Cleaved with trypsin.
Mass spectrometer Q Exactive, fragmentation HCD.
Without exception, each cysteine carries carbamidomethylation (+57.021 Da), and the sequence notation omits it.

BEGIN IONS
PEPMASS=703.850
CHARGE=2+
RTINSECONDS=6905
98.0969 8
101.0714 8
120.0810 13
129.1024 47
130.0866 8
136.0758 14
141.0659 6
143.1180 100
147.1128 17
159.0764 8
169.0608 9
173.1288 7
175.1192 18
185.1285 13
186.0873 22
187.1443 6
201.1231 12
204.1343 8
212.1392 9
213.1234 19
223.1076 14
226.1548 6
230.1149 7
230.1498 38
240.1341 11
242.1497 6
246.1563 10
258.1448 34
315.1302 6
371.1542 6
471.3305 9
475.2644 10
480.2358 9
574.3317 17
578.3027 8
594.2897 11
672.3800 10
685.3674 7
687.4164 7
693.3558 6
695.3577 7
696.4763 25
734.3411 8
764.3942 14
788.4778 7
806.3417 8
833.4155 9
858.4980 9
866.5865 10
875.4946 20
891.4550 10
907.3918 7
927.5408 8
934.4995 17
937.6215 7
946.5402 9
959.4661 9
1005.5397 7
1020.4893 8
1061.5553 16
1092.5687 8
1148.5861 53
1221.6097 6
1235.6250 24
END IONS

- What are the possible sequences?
  GQESAGIAVFNEGK
Confidence in the match: 99%
Lower-ranked matches: none found

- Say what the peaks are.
  imm. Q	101.0714
imm. F	120.0810
y1-H2O	129.1024
y1-NH3	130.0866
y1	147.1128
b2-NH3	169.0608
b2	186.0873
y2	204.1343
b3	315.1302
y5	594.2897
y6	693.3558
y7	764.3942
y9	934.4995
y10	1005.5397
y11	1092.5687
y12	1221.6097

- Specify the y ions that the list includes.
  y1, y2, y5, y6, y7, y9, y10, y11 and y12.

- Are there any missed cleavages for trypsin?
  The peptide contains none.

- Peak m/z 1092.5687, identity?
  The ion y11 gives the peak at m/z 1092.5687; it corresponds to the last 11 residues (SAGIAVFNEGK), charge 1+.

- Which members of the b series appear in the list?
  b2 and b3.